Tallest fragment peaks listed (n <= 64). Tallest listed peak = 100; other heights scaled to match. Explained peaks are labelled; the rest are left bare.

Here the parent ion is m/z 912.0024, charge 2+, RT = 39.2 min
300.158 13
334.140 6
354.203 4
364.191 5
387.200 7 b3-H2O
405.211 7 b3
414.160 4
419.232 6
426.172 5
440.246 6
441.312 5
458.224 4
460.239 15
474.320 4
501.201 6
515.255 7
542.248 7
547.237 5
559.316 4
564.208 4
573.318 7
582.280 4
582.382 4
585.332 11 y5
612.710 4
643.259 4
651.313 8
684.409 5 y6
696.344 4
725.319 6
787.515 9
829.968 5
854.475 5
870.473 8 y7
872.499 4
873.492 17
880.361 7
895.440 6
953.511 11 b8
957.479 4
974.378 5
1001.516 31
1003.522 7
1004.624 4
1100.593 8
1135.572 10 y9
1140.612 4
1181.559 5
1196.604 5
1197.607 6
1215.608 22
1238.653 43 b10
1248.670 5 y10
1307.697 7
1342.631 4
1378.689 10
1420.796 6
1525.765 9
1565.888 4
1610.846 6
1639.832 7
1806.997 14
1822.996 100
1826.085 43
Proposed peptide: (+57.02)-VTFLGLQHWVPELAR
ID confidence: 30%
Next best: something unlisted (70%)
Measured neutral mass: 1821.990 Da

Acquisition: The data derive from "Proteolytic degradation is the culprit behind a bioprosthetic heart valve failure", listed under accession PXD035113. The sample was obtained from Homo sapiens. Enzymatic digestion was performed using trypsin. Spectra from maXis.